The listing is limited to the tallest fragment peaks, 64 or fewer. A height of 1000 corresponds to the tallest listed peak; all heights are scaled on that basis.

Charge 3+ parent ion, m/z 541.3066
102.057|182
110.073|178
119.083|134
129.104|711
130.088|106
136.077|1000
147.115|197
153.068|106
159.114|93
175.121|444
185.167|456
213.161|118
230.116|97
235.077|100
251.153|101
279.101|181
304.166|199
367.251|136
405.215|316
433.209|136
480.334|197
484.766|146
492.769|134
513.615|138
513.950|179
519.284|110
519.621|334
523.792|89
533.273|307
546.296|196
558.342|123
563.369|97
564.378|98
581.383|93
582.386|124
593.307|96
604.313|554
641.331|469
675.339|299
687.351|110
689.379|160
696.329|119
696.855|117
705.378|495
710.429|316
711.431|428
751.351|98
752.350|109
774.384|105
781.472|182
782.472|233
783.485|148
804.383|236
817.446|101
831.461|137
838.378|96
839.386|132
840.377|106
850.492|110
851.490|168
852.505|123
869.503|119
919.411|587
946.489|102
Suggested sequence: IVKPTHEQMAQIAR, probability 0.99
Theoretical neutral mass: 1620.8770 Da; Precursor mass error: +12.9 ppm; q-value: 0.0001; Organism: Leuconostoc gasicomitatum; Measured neutral mass: 1620.898 Da; Stretches of unproven order: I1-V2, P4-H6, A10-A13
Annotated peaks:
- 175.12: y1 +R
- 558.34: y5
- 689.38: y6 +M
- 817.45: y7 +Q
- 946.49: y8 +E
- 641.33: y11²⁺ +PTH
- 705.38: y12²⁺ +K
- 213.16: b2 +IV
- 533.27: y9-H2O²⁺
- 696.86: y12-NH3²⁺
- 185.17: a2
- 102.06: imm E
- 110.07: imm H
Probably co-isolated: RPIITEASM(ox)AQTER, charge 3, m/z 540.29; its peaks: y2 304.17, b3 367.25, y3 405.22, b4 480.33, b5 581.38, y5 604.31, b6 710.43, y6 751.35, y7 838.38

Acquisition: The sample: material: bacterial cells; medium: meat simulation medium; time: exponential growth phase. The digestion used trypsin. Note that the data were acquired on Q Exactive HF-X with HCD fragmentation.